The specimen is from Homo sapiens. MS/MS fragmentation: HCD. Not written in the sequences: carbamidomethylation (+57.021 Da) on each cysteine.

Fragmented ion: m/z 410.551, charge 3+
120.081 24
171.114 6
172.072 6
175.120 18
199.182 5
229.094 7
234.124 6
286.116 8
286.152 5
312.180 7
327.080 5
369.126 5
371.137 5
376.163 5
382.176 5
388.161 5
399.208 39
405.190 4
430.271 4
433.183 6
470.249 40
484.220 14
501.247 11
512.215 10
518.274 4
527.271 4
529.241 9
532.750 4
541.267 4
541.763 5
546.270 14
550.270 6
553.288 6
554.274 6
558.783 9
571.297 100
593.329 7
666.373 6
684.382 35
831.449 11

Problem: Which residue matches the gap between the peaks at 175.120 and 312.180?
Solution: With a residue mass of 137.059, histidine (H) matches the gap of 137.060.

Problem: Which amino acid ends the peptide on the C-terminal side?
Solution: Arginine, written R.

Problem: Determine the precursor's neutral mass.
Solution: 1228.631 Da, which is the difference m/z − 1.00728 multiplied by 3.

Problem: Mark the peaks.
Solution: 120.081 Imm-F, 171.114 b2, 172.072 internal-GN, 175.120 y1, 229.094 internal-NN, 286.116 internal-GNN, 286.152 y5 2+, 312.180 y2, 376.163 internal-NNF, 382.176 b4-NH3, 399.208 y3, 433.183 internal-GNNF, 470.249 y4, 518.274 a5, 529.241 b5-NH3, 546.270 b5, 550.270 y10-NH3 2+, 553.288 y5-H2O, 554.274 y5-NH3, 558.783 y10 2+, 571.297 y5, 666.373 y6-H2O, 684.382 y6

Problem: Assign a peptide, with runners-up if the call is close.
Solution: LGNNFLTASHR (high, 99%)